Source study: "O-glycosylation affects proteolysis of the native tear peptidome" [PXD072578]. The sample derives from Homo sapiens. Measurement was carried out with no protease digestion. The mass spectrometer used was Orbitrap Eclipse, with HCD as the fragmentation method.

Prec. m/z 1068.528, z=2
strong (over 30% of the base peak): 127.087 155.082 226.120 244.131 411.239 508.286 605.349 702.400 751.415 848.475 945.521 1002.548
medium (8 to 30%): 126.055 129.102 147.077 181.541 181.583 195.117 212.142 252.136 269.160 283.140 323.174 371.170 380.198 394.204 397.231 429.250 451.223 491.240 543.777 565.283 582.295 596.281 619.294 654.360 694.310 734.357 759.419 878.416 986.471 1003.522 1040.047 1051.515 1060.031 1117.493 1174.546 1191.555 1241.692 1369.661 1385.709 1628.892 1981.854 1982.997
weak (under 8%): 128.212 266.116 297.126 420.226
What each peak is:
- y1, 147.077
- y2, 244.131
- y4, 429.250
- y6, 654.360
- y7, 751.415
- y8, 848.475
- y9, 945.521
- y10, 1002.548
- b2, 155.082
- b3, 252.136
- b4, 380.198
- b6, 565.283
- b9, 878.416
- b12, 1191.555
- y2-H2O, 226.120
- y4-H2O, 411.239
- b11-NH3, 1117.493
- b12-NH3, 1174.546
- a2, 127.087
- precursor-NH3++, 1060.031
- int QGP, 283.140
- int PPQ, 323.174
- int QQGG, 371.170
- int PPPQ, 420.226
- int PQQGGQ, 596.281
- int PPPQGK, 605.349
Rank 1: GPPQQGGQQQQGPPPPQGKPQ
Estimated confidence: confident
Calculated mass: 2135.0508 Da | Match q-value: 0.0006